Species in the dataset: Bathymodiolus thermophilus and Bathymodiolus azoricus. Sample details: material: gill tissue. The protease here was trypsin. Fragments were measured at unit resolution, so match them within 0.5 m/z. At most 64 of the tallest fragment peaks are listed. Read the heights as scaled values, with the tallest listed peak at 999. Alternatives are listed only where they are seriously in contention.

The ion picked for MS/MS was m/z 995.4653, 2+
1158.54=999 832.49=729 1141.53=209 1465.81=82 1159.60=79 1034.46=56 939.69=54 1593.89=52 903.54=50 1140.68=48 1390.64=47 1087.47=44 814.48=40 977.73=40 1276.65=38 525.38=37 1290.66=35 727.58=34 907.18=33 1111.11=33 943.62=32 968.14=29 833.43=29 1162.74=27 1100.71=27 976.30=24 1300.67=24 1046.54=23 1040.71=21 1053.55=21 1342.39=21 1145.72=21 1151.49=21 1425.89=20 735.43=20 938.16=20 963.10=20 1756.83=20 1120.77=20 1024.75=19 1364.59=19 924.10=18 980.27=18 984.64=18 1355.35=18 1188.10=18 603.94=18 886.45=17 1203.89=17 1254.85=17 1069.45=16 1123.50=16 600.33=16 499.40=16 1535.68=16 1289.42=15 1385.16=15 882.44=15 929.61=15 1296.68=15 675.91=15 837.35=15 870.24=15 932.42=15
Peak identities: y4 = 525.38; y6 = 735.43; y7 = 832.49; y8 = 903.54; y9 = 1034.46; y10 = 1162.74; y11 = 1276.65; y12 = 1390.64; b9 = 1087.47; b10 = 1158.54; b13 = 1465.81; b14 = 1593.89; y7-H2O = 814.48; y10-NH3 = 1145.72; b10-H2O = 1140.68; b10-NH3 = 1141.53; y7 iso1 = 833.43; b10 iso1 = 1159.60
Sequence: ELDEINNQMAPPLQYQS
Confidence in the match: almost certain
Other candidates: none close
PTMs: none
Precursor mass error: +0.5 ppm
Backbone bonds with an ion: 9 of 16
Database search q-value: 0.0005
Stretches of unproven order: E1-I5, P12-L13, Y15-S17